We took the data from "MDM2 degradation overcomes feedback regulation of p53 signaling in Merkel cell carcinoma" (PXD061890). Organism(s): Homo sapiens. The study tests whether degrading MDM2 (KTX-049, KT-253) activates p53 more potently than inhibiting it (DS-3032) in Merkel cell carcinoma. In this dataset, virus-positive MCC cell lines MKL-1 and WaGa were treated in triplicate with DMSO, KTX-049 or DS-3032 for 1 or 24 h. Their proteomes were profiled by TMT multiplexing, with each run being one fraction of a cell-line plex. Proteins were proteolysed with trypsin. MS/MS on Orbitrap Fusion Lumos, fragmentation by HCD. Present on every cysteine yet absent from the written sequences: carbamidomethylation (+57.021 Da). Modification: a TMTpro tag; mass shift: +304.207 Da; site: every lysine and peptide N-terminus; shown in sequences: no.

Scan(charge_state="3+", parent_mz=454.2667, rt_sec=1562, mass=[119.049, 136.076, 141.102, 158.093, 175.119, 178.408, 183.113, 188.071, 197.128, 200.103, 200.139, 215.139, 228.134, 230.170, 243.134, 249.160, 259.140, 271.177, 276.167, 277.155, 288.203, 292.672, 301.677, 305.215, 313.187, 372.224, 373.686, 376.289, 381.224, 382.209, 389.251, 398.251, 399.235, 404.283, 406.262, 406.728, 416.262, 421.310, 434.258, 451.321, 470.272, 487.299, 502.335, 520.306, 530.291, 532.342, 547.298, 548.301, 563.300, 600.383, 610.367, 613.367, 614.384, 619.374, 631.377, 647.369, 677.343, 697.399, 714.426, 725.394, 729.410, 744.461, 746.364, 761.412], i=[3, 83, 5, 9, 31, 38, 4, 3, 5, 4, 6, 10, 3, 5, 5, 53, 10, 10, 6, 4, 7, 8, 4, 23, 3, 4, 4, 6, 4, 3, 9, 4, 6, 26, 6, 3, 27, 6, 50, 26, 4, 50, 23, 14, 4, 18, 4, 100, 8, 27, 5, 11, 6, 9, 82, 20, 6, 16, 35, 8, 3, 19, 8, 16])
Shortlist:
1) ENVNLAQIR (prob. 99%)
Explained intensity: 47%
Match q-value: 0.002
Taxon: Homo sapiens
Measured neutral mass: 1359.778 Da
Residues the ladder does not order: none
Identified fragments: b2 = 548.30 | y4 = 487.30 | b1 = 434.26 | y6 = 714.43 | y1 = 175.12 | y5 = 600.38 | y3 = 416.26 | tag ion = 305.22 | b3 = 647.37 | b4 = 761.41 | y6-NH3 = 697.40 | a2 = 520.31 | y2-NH3 = 271.18 | y1-NH3 = 158.09 | a3 = 619.37 | y2 = 288.20 | int. NL-CO = 200.14 | a1 = 406.26 | y3-NH3 = 399.24 | int. AQ = 200.10 | b2-H2O = 530.29 | y3-H2O = 398.25 | y4-NH3 = 470.27 | int. NL = 228.13 | int. LAQ = 313.19